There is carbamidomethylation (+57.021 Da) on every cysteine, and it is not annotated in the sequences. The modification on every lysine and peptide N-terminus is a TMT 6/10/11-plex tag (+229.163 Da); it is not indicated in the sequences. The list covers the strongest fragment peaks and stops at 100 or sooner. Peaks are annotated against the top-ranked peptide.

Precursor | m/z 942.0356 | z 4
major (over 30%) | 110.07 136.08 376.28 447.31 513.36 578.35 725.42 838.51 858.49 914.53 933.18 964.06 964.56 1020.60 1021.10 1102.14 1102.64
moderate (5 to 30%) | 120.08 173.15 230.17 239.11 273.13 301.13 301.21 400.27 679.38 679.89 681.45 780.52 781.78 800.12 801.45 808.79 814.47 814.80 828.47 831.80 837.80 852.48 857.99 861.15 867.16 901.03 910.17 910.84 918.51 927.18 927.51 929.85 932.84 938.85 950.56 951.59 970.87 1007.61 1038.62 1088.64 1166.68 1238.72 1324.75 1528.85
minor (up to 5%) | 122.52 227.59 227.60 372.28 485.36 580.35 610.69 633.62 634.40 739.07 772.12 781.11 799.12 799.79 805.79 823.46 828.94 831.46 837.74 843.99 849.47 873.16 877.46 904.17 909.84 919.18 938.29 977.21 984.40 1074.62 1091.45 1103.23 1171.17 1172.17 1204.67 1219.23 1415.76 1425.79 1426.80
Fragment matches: Imm-H at 110.07, Imm-F at 120.08, Imm-Y at 136.08, whole tag at 230.17, int. HT at 239.11, int. YH-CO at 273.13, int. YH at 301.13, b1 at 301.21, a2 at 372.28, y1 at 376.28, b2 at 400.27, y2 at 447.31, a3 at 485.36, b3 at 513.36, y3 at 578.35, b10^2 at 679.38, b10^2 iso1 at 679.89, b5 at 681.45, y4 at 725.42, b6 at 780.52, b12^2 at 801.45, b19^3 at 814.47, b19^3 iso1 at 814.80, y5 at 838.51, b13-NH3^2 at 849.47, b13^2 at 857.99, b13^2 iso1 at 858.49, b21^3 at 867.16, b22^3 at 909.84, b22^3 iso1 at 910.17, b14^2 at 914.53, b23^3 at 938.85, y6 at 951.59, b15^2 at 964.06, b15^2 iso1 at 964.56, b16^2 at 1020.60, b16^2 iso1 at 1021.10, y7 at 1038.62, b17^2 at 1102.14, b17^2 iso1 at 1102.64, y8 at 1166.68, y10 at 1324.75, y11 at 1425.79, y11 iso1 at 1426.80
Interpretation: AVLPAVCFNRPFLIVIYHTSAQSILFMAK
Confidence: high
Monoisotopic mass: 3764.1080 Da
Mass error: +1.4 ppm
Explained intensity: 77%
Bond coverage: 22 of 28
From protein: Serine (or cysteine) peptidase inhibitor, clade A, member 3K (Serpina3k, A0A0R4J0I1)
Position in protein: 385-413
Order taken from the database: P4-A5, C7-R10, P11-F12, S20-A21

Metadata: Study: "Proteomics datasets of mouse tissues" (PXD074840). The material is from Mus musculus. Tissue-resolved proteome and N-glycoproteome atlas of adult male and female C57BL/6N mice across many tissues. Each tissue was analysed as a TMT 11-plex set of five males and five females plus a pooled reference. Tissue lysis in RIPA, acetone precipitation, trypsin digestion, TMT11plex labelling, ZIC-HILIC glycopeptide enrichment; Vanquish Neo nanoLC, Orbitrap Exploris 240, DDA stepped HCD. The sample: strain: C57BL/6N; sex: male and female mixed in TMT set. Digestion protease: trypsin. Note that the data were acquired on Orbitrap Exploris 240 with HCD fragmentation.